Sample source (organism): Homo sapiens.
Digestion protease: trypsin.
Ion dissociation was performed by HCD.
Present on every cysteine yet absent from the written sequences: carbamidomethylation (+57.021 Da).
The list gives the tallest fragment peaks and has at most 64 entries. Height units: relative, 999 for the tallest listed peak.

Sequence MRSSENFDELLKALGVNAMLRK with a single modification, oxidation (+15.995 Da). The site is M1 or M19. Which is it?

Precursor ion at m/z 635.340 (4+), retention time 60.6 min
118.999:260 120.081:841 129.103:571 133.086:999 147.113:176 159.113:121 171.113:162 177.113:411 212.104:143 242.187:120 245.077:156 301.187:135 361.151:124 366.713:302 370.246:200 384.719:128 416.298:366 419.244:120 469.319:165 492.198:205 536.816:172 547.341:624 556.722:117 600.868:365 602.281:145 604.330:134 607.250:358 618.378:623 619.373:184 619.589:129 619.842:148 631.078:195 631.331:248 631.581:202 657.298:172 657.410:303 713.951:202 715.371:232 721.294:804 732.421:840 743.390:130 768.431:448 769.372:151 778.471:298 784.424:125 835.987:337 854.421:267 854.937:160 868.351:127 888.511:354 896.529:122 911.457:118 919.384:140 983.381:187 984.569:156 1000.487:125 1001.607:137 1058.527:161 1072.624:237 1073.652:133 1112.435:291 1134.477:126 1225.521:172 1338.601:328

y4 at 547.341, b6 at 721.294 and y6 at 732.421: consistent with M1, not with M19. The peptide is M[+15.9949]RSSENFDELLKALGVNAMLRK, with the modification on M1.

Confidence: 90%
Ion assignments:
- y1, 147.113
- y3, 416.298
- y4, 547.341
- y5, 618.378
- y6, 732.421
- y6 2+, 366.713
- y8, 888.511
- y9, 1001.607
- y10, 1072.624
- y10 2+, 536.816
- y11 2+, 600.868
- y12 2+, 657.410
- y13 2+, 713.951
- y14 2+, 778.471
- y15 2+, 835.987
- b5, 607.250
- b6, 721.294
- b6 2+, 361.151
- b7, 868.351
- b8, 983.381
- b8 2+, 492.198
- b9, 1112.435
- b9 2+, 556.722
- b10, 1225.521
- b11, 1338.601
- b13 2+, 769.372
- b15 2+, 854.421
- y1-H2O, 129.103
- y9-NH3, 984.569
- b6-CH4SO, 657.298
- prec-NH3 4+, 631.078
- internal LG, 171.113
- internal LK, 242.187
- internal DE, 245.077
- internal KALG, 370.246
- immonium F, 120.081
- prec-NH3 4+ 13C, 631.331
- prec-NH3 4+ 13C2, 631.581